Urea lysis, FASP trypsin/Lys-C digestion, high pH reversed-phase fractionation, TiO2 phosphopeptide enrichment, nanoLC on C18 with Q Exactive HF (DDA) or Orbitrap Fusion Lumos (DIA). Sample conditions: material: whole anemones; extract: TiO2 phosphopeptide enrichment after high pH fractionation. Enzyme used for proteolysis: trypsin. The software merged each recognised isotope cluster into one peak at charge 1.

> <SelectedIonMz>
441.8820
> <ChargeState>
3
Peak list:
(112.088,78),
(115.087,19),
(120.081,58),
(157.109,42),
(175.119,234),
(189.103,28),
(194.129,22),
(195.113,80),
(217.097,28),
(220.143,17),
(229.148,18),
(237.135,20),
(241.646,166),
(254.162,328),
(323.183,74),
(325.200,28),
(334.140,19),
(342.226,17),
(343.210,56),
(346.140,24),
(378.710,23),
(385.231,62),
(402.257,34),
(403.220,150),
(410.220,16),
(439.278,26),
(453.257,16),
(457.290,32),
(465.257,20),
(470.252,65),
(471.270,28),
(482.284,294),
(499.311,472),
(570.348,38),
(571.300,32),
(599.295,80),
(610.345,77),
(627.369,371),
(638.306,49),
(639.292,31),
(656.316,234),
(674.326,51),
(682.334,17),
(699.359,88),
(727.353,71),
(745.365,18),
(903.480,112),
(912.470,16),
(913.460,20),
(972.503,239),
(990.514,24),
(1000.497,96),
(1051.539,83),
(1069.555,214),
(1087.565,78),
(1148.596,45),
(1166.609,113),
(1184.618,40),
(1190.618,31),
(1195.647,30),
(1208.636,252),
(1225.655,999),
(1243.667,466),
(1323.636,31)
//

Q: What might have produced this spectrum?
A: RPS(ph)FEGAPARR, secure

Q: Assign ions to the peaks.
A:
imm. R-NH3 112.09
imm. F 120.08
y1-H2O 157.11
y1 175.12
b2-NH3 237.14
y4-NH3^2 241.65
b2 254.16
b3-H3PO4 323.18
PAR internal 325.20
FEG internal 334.14
y7^2 378.71
y3-NH3 385.23
y3 402.26
b4-H3PO4 470.25
y4-NH3 482.28
y4 499.31
y5 570.35
b5-H3PO4 599.30
y6-NH3 610.35
y6 627.37
b6-H3PO4 656.32
b7-H3PO4 727.35
y8 903.48
y9-H3PO4 972.50
b10-H3PO4 1051.54
y10-H3PO4 1069.56
p 1323.64

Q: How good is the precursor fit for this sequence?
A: Referenced to the computed m/z of 441.8821, the error is -0.2 ppm.

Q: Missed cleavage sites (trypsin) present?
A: 1 left uncut: after R10.

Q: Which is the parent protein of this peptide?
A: Uncharacterized protein (A0A913YC05), residues 91 to 101.

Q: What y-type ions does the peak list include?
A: y1, y3, y4, y5, y6, y7 and y8.